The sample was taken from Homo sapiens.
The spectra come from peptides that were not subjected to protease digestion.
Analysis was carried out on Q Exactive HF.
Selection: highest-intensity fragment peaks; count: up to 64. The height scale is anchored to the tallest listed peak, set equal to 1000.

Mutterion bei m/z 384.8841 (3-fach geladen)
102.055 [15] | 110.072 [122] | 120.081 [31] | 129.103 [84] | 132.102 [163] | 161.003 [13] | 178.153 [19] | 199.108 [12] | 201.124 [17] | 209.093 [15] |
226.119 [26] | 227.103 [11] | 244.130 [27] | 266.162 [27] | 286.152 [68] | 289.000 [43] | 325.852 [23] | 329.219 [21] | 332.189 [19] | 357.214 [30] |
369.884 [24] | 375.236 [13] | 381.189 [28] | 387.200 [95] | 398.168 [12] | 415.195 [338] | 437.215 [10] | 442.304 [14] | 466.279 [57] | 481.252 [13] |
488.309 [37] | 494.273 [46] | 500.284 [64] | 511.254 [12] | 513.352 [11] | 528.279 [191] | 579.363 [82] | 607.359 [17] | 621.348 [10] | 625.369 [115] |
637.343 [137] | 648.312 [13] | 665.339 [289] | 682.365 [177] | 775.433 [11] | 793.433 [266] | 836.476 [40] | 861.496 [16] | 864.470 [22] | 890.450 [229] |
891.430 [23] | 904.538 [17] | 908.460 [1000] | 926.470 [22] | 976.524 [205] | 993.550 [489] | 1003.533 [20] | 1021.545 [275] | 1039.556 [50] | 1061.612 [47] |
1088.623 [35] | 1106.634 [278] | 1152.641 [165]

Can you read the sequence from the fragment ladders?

The precursor ion (m/z 384.8841, charge 3+) has a neutral mass of 1151.630 Da.

From the C-terminus, the y series, with water plus one proton (19.018) as its origin:
y1 132.102: +113.084 = L/I
y? 488.309: +356.207 = unidentified residues
y? 625.369: +137.060 = H
Last y -> MH+ (whole peptide): 527.27 = unidentified residues

b series, N-terminal residue first, counted from a proton (1.007):
b2 286.152: +285.145 = perhaps E + R, or V + W (order unknown)
b3 415.195: +129.043 = E
b4 528.279: +113.084 = L/I
b5 665.339: +137.060 = H
b6 793.433: +128.094 = K
b7 908.460: +115.027 = D
b8 1021.545: +113.085 = L/I
Interval from the last b ion to the full peptide (MH+ less H2O): 113.08 = L/I

So far the sequence reads {285.145}ELHKDLL, with masses in place of the unread parts. L stands for leucine or isoleucine, which have the same mass.

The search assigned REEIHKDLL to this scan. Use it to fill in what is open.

- RE: calculated 285.144, observed 285.145
Peptide mass: 1151.630 Da (calculated).

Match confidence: near certain
Peak identities:
b7	908.460
a8	993.550
b3	415.195
b5	665.339
b8	1021.545
b6	793.433
b7-H2O	890.450
b4	528.279
prec	1152.641
y1	132.102
a5	637.343
H immonium	110.072
y5	625.369
a3	387.200
b2	286.152
a4	500.284
int. IHKD	494.273
y4	488.309
int. KDL	357.214
int. HKD	381.189
int. HK	266.162
int. KD	244.130
b7-NH3	891.430
b8-H2O	1003.533
y5-H2O	607.359
E immonium	102.055
b5-NH3	648.312
b3-NH3	398.168
b4-NH3	511.254